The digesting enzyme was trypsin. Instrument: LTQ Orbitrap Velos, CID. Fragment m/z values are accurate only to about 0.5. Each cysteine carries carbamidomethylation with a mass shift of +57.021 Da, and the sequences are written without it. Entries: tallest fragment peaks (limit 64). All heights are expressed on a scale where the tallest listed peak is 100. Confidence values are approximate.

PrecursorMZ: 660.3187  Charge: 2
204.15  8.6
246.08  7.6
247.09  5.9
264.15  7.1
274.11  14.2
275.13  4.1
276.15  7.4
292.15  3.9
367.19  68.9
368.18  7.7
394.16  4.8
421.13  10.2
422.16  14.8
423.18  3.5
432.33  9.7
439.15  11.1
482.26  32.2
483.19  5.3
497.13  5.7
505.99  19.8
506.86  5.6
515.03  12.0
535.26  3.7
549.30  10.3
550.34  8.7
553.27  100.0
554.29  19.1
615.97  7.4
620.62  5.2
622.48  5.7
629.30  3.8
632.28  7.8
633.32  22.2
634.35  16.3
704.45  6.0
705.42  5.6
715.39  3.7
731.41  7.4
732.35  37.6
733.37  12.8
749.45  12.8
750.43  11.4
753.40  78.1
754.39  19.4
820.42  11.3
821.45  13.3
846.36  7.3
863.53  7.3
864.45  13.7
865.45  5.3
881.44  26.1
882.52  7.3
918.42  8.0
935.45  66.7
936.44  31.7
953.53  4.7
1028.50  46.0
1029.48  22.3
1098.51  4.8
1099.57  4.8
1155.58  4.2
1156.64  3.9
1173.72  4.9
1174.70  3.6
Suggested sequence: QYFQTVADYGK
Confidence in the match: 99%
Other possibilities: none found
Modifications: none
Molecular formula: C61H86N14O19
Explained intensity: 76%
Specificity: one end was not made by the enzyme
Order not fixed by the main ion series: Q1-Y2, T5-V6, G10-K11
Labelled peaks: [(204.15, "y2"), (264.15, "a2"), (274.11, "b2-H2O"), (292.15, "b2"), (367.19, "y3"), (368.18, "y3 M+1"), (421.13, "b3-H2O"), (422.16, "b3-NH3"), (423.18, "b3-NH3 M+1"), (432.33, "y8-H2O^2+"), (439.15, "b3"), (482.26, "y4"), (483.19, "y4 M+1"), (505.99, "y9-H2O^2+"), (515.03, "y9^2+"), (535.26, "y5-H2O"), (549.30, "b4-H2O"), (553.27, "y5"), (554.29, "y5 M+1"), (749.45, "b6-H2O"), (753.40, "y7"), (754.39, "y7 M+1"), (820.42, "b7-H2O"), (821.45, "b7-NH3"), (863.53, "y8-H2O"), (864.45, "y8-NH3"), (865.45, "y8-NH3 M+1"), (881.44, "y8"), (882.52, "y8 M+1"), (935.45, "b8-H2O"), (936.44, "b8-H2O M+1"), (953.53, "b8"), (1028.50, "y9"), (1029.48, "y9 M+1"), (1098.51, "b9-H2O"), (1099.57, "b9-NH3"), (1155.58, "b10-H2O")]